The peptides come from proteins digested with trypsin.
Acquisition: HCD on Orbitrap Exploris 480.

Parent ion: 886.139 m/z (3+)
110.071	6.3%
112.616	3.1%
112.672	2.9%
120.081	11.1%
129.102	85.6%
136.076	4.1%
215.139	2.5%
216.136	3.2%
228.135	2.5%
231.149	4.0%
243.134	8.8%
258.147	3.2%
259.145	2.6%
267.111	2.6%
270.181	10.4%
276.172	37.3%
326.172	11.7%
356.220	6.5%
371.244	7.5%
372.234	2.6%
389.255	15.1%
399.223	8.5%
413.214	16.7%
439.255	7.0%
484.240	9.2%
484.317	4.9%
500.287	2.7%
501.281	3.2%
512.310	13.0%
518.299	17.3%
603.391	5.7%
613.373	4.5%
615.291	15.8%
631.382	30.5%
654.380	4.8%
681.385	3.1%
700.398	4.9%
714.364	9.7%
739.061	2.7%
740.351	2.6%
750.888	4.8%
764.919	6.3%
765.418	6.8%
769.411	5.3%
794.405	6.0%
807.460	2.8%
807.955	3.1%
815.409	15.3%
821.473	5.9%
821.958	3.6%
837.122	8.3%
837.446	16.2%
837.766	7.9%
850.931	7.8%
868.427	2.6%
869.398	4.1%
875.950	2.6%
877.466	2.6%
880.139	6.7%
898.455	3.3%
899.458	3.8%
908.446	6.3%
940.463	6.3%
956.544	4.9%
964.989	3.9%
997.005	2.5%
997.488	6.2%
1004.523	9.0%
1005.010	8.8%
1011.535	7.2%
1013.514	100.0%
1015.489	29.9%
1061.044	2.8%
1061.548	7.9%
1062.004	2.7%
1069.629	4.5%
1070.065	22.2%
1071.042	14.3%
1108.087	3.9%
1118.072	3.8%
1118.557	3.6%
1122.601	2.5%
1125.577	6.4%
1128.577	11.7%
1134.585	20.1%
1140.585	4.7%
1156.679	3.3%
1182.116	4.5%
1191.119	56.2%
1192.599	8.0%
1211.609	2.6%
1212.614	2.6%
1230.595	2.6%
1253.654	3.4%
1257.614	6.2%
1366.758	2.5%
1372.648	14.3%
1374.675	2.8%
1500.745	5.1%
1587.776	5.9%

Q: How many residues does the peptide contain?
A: Number of residues: 23.

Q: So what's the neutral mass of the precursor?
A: 2655.395 Da, found by subtracting 1.00728 from the m/z and multiplying the difference by 3.

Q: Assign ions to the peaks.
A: y3 = 413.214, y5 = 615.291, y6 = 714.364, y7 = 815.409, y9 = 1015.489, y10 = 1128.577, y11 = 1257.614, y12 = 1372.648, y13 = 1500.745, y14 = 1587.776, y15²⁺ = 850.931, y16²⁺ = 908.446, y17²⁺ = 964.989, y18²⁺ = 1013.514, y19²⁺ = 1070.065, y20²⁺ = 1134.585, b2 = 276.172, b3 = 389.255, b4 = 518.299, b5 = 631.382, b8 = 956.544, b9 = 1069.629, b10 = 1156.679, b12²⁺ = 700.398, b13²⁺ = 764.919, b20²⁺ = 1122.601, b21²⁺ = 1191.119, y1-H2O = 129.102, y2-H2O = 258.147, y8-H2O = 868.427, y9-H2O = 997.488, y18-H2O²⁺ = 1004.523, y18-NH3²⁺ = 1005.010, y19-H2O²⁺ = 1061.044, y19-NH3²⁺ = 1061.548, y20-H2O²⁺ = 1125.577, b2-NH3 = 259.145, b3-H2O = 371.244, b3-NH3 = 372.234, b4-H2O = 500.287, b5-H2O = 613.373, b15-NH3²⁺ = 877.466, b21-H2O²⁺ = 1182.116, a5 = 603.391, precursor-H2O³⁺ = 880.139, internal LE-CO = 215.139, internal SK = 216.136, internal LE = 243.134, internal HE = 267.111, internal PLD = 326.172, internal LEL = 356.220, internal LPLD = 439.255, internal KLEL = 484.317, internal PLDLSK = 654.380, imm H = 110.071, imm F = 120.081, b13²⁺ isotope = 765.418

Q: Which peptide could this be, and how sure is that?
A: FKLELPLDLSKDEIEATVMAHEK
Match confidence: 99%
Next best: none

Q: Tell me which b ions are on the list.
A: b2, b3, b4, b5, b8, b9, b10, b12, b13, b20 and b21.

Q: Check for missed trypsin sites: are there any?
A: Total missed: 2 (after K2 and K11).

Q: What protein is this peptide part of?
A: Leucine--tRNA ligase (leuS, F0RDI9, Cellulophaga lytica), residues 970 to 992.